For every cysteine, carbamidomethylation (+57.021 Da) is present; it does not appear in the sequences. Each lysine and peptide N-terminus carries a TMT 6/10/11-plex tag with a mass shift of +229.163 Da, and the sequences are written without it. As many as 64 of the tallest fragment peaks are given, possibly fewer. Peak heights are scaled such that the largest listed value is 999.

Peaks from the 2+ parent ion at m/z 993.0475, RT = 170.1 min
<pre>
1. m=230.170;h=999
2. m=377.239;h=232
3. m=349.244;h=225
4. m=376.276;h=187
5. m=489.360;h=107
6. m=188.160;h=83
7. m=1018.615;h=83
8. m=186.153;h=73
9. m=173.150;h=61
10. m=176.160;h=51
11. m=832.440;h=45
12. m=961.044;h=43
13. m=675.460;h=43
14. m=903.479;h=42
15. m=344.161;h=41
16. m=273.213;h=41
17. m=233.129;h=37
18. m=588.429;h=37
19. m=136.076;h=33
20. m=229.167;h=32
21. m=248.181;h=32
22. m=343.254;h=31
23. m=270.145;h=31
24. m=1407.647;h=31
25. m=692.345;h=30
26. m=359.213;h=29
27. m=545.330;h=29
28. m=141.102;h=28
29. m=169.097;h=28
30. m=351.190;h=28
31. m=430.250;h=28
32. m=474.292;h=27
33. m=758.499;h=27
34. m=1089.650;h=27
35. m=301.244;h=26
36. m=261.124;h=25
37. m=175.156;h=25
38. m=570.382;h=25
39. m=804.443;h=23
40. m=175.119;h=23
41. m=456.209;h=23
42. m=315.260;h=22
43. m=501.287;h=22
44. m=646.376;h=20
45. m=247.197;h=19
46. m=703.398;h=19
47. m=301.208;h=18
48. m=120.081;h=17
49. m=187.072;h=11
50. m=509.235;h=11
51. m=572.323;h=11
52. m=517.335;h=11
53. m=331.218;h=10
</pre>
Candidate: FPATGEAPYM[Oxidation]SVLK, 99%
Elemental formula: C86[13C]8H147N17[15N]2O25S
Precursor error: +3.0 ppm
Intensity explained: 71%
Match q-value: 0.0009
Precursor neutral mass: 1984.080 Da
Residues whose order the peaks leave open: P8-M10
Ion assignments:
  120.08 F immonium
  136.08 Y immonium
  230.17 cleaved tag
  270.15 internal PAT
  349.24 a1
  376.28 y1
  377.24 b1
  456.21 internal PATGE
  474.29 b2
  489.36 y2
  517.34 a3
  545.33 b3
  588.43 y3
  646.38 b4
  675.46 y4
  703.40 b5
  758.50 y5-CH4SO
  804.44 a6
  832.44 b6
  903.48 b7
  961.04 p-CH4SO^2
  1018.62 y7-CH4SO
  1089.65 y8-CH4SO

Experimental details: Taxon: Emiliania huxleyi. Digestion: trypsin. Fragmentation: HCD; instrument: Q Exactive HF.